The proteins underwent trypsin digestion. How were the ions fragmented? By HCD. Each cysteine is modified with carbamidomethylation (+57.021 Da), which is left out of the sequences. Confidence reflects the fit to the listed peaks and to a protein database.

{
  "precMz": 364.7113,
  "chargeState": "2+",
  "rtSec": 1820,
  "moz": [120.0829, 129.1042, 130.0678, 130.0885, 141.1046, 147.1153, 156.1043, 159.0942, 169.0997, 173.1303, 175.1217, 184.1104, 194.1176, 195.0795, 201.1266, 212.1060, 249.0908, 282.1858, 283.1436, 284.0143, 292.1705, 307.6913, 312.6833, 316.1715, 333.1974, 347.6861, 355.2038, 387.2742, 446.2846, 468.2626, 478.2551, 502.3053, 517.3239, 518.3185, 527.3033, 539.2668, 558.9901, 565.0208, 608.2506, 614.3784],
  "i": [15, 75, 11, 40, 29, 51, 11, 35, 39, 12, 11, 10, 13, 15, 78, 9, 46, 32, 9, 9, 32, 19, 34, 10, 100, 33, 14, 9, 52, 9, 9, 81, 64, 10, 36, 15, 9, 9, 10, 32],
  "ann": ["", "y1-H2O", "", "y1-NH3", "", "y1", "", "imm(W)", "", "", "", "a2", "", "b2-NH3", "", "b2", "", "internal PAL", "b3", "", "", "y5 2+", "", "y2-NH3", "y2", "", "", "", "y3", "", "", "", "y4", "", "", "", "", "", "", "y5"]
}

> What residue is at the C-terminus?
Lysine (K)

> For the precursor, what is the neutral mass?
727.408 Da, where the mass equals 2 times (m/z − 1.00728).

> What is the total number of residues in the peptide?
6 amino acid residues.

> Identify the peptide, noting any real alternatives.
NPALWK, near certain

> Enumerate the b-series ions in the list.
b2 and b3.

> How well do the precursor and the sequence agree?
The m/z should be 364.7081 in theory, so the error is +8.7 ppm.

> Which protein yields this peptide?
Putative phospholipase B-like 2 (PLBD2, Q8NHP8), residues 330 to 335.

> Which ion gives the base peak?
Assignment for m/z 333.1974: y2, i.e. the last 2 residues (WK), charge 1+.